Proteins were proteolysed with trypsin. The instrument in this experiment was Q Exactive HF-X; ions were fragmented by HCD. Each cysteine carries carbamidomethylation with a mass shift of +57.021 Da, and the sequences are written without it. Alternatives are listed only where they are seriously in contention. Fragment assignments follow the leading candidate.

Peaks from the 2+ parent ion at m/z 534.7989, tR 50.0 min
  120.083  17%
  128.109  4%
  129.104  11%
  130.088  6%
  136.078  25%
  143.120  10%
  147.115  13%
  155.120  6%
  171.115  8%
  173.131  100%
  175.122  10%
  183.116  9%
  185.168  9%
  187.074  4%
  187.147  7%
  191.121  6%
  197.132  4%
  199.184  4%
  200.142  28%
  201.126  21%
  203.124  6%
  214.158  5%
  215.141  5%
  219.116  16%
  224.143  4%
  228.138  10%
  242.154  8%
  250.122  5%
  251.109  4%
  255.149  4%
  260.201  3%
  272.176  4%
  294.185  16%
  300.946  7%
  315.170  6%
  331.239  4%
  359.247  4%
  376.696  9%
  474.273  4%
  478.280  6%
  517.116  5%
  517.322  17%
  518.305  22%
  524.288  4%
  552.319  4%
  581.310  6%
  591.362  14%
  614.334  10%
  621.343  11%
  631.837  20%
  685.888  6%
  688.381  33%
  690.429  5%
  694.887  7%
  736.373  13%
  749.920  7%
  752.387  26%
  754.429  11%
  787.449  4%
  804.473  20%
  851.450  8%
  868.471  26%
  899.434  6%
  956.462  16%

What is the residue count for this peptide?
Number of residues: 9.

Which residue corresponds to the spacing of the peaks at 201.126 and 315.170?
The spacing of 114.044 matches asparagine (N), whose residue mass is 114.043.

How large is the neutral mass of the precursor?
Neutral mass: 1067.583 Da; formula: (m/z − 1.00728) × 2.

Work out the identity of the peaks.
147.115: y1 +K
260.201: y2 +L
331.239: y3 +A
478.280: y4 +M[Oxidation]
591.362: y5 +L
754.429: y6 +Y
868.471: y7 +N
201.126: b2 +SL
315.170: b3 +N
129.104: y1-H2O
130.088: y1-NH3
690.429: y6-CH4SO
804.473: y7-CH4SO
851.450: y7-NH3
183.116: b2-H2O
173.131: a2
136.078: immonium Y

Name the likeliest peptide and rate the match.
  SLNYLM[Oxidation]ALK (prob. 0.99)
Apparently also in the isolation window: LGYDFDIAR, charge 2, m/z 535.28; its peaks: b2 171.115, y1 175.122, y3 359.247, y4 474.273, y5 621.343, y6 736.373, y7 899.434, y8 956.462